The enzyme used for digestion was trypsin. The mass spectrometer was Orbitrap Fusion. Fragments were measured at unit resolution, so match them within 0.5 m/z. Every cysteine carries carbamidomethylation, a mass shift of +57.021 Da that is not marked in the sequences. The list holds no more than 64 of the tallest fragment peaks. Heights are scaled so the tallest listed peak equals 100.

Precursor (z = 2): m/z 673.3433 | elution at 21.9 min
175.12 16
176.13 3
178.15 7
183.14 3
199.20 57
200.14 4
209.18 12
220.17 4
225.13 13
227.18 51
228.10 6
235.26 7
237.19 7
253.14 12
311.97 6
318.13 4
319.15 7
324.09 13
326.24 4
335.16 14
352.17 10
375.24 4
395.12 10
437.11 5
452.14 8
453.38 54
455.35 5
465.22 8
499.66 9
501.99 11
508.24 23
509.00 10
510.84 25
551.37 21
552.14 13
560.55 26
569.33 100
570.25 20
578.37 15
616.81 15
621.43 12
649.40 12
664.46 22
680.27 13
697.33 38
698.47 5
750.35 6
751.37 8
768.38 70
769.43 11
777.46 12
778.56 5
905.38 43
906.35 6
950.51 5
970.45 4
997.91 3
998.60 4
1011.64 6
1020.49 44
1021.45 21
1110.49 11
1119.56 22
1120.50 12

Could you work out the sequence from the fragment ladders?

The precursor sits at m/z 673.3433 with charge 2+, so the neutral mass is 1344.672 Da.

y series | from C-terminus | start H2O + H+ (19.018):
y1 175.12: +156.10 = R
y2 335.16: +160.04 = C(+57.02)
y4 569.33: +234.17 = a gap that could be A + Y, or F + S, or H + P, or M(+15.99) + S
y5 697.33: +128.00 = K/Q
y6 768.38: +71.05 = A
y7 905.38: +137.00 = H
y8 1020.49: +115.11 = D
y9 1119.56: +99.07 = V
Mass difference, last y ion to MH+: 226.12 = a gap that could be E + P, or L/I + L/I

Here is the b series, read from the N-terminus and starting from a proton (1.007):
b2 227.18: +226.17 = a gap that could be E + P, or L/I + L/I
b3 326.24: +99.06 = V
b5 578.37: +252.13 = a gap that could be D + H
b6 649.40: +71.03 = A
b7 777.46: +128.06 = K/Q
b9 1011.64: +234.18 = a gap that could be A + Y, or F + S, or H + P, or M(+15.99) + S
From the last b ion up to MH+ less water: 316.03 = a gap that could be C(+57.02) + R

From these steps alone: <gap 226.17>VDHA(K/Q)<gap 234.18>CR.

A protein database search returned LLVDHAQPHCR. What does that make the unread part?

- LL: calculated 226.168, observed 226.17
- PH: calculated 234.112, observed 234.18
The whole peptide comes to 1344.672 Da, against 1344.672 measured.

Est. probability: 99%
Assigned peaks:
  175.12 y1
  335.16 y2
  569.33 y4
  697.33 y5
  768.38 y6
  905.38 y7
  453.38 y7++
  1020.49 y8
  510.84 y8++
  1119.56 y9
  560.55 y9++
  616.81 y10++
  227.18 b2
  326.24 b3
  578.37 b5
  649.40 b6
  777.46 b7
  1011.64 b9
  318.13 y2-NH3
  680.27 y5-NH3
  750.35 y6-H2O
  751.37 y6-NH3
  209.18 b2-H2O
  199.20 a2
  621.43 a6
  551.37 y9-H2O++ or y4-H2O
  664.46 precursor-H2O++
  570.25 y4 M+1
  698.47 y5 M+1
  769.43 y6 M+1
  778.56 b7 M+1
  906.35 y7 M+1
  1021.45 y8 M+1
  1120.50 y9 M+1